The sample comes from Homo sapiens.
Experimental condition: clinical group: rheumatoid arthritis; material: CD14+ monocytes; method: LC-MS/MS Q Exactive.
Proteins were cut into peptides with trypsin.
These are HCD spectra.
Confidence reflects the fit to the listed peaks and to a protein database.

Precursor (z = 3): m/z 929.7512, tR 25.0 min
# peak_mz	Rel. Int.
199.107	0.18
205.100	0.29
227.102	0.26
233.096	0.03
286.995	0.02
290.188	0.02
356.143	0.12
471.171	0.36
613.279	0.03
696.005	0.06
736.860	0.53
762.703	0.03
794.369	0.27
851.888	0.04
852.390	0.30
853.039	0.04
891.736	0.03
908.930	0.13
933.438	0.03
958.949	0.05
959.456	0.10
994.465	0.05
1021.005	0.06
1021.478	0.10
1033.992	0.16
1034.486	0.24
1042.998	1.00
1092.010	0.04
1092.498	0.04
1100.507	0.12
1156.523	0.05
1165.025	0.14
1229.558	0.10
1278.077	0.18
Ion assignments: y14 2+ = 736.860 | y15 2+ +D = 794.369 | y16 2+ +D = 851.888 | y18 2+ +TL = 958.949 | y19 2+ +A = 994.465 | y20 2+ +P = 1042.998 | y21 2+ +D = 1100.507 | y22 2+ +E = 1165.025 | y23 2+ +E = 1229.558 | y24 2+ +P = 1278.077 | y24 3+ = 852.390 | b2 +TM = 233.096 | y20-H2O 2+ = 1033.992 | y20-NH3 2+ = 1034.486 | y21-NH3 2+ = 1092.010 | y22-NH3 2+ = 1156.523 | a2 = 205.100 | TP internal = 199.107 | PE internal = 227.102 | PEE internal = 356.143 | PEED internal = 471.171 | PATLDD internal = 613.279 | y18 2+ iso1 = 959.456
Best hit: TMPEEDPATLDDHSGTTATPSNSRTR
Certainty: very likely
Alternative assignments: none in contention
Molecular formula: C111H179N35O47S
Monoisotopic mass: 2786.2413 Da
Mass error: -3.4 ppm
Explained intensity: 89%
Bond coverage: 10 of 25
Measured neutral mass: 2786.232 Da
Stretches of unproven order: T1-M2, T9-L10, H13-R26